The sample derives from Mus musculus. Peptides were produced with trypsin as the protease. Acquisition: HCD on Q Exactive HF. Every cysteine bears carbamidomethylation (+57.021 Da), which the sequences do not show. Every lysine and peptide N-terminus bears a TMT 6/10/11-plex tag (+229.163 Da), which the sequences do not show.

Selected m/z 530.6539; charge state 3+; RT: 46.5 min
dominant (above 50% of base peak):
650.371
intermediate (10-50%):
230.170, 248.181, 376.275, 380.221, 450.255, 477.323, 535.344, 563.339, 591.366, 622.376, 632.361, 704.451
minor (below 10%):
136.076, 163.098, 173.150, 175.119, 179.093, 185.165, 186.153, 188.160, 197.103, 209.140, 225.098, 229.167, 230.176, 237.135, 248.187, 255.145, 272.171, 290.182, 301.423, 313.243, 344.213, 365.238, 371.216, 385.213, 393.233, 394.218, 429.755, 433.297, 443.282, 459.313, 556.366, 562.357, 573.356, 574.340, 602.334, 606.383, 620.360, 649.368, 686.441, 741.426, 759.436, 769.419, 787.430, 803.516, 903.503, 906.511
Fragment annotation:
* 376.275 = y1
* 477.323 = y2
* 591.366 = y3
* 704.451 = y4
* 803.516 = y5
* 393.233 = b1
* 450.255 = b2
* 563.339 = b3
* 650.371 = b4
* 787.430 = b5
* 394.218 = b5^2
* 459.313 = y2-H2O
* 573.356 = y3-H2O
* 574.340 = y3-NH3
* 686.441 = y4-H2O
* 344.213 = y4-NH3^2
* 632.361 = b4-H2O
* 769.419 = b5-H2O
* 385.213 = b5-H2O^2
* 365.238 = a1
* 535.344 = a3
* 622.376 = a4
* 759.436 = a5
* 197.103 = internal SH-CO
* 209.140 = internal HV-CO
* 225.098 = internal SH
* 237.135 = internal HV
* 136.076 = immonium Y
* 230.170 = intact tag
Peptide call: YGISHVINTK
Est. probability: 99%
Also possible: none close
Chemical formula: C67[13C]8H122N16[15N]2O19 | Calculated mass: 1588.9343 Da | Precursor error: +3.5 ppm | Intensity explained: 81% | Bonds covered: 9 of 9 | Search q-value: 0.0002 | From protein: FERM and PDZ domain-containing protein 4 (Frmpd4, A2AFR3) | Organism: Mus musculus | Neutral mass: 1588.940 Da | Residues whose order the peaks leave open: none